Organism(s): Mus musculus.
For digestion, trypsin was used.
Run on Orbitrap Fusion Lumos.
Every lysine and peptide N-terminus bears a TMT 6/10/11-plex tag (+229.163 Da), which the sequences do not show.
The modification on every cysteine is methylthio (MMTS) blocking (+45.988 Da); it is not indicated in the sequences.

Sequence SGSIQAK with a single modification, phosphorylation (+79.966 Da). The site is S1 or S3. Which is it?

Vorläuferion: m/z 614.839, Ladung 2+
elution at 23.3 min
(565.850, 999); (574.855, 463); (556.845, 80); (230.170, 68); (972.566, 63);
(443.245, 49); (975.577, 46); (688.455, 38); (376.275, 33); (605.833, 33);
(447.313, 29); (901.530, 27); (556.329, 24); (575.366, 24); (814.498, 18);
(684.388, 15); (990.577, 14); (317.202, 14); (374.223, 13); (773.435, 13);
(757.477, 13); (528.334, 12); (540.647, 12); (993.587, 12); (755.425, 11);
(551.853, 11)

The modified residue is S3: SGS(+79.97)IQAK. Ion(s) b1 at 317.202 and b2 at 374.223: match for S3, no match for S1.

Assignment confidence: almost certain, 99%
Peak labels: y1 = 376.28; y2 = 447.31; y3 = 575.37; y4 = 688.46; b1 = 317.20; b2 = 374.22; y5-H3PO4 = 757.48; y6-H3PO4 = 814.50; b3-H3PO4 = 443.25; b4-H3PO4 = 556.33; b5-H3PO4 = 684.39; b6-H3PO4 = 755.43; prec-H3PO4++ = 565.85; prec-H2O++ = 605.83; tag ion = 230.17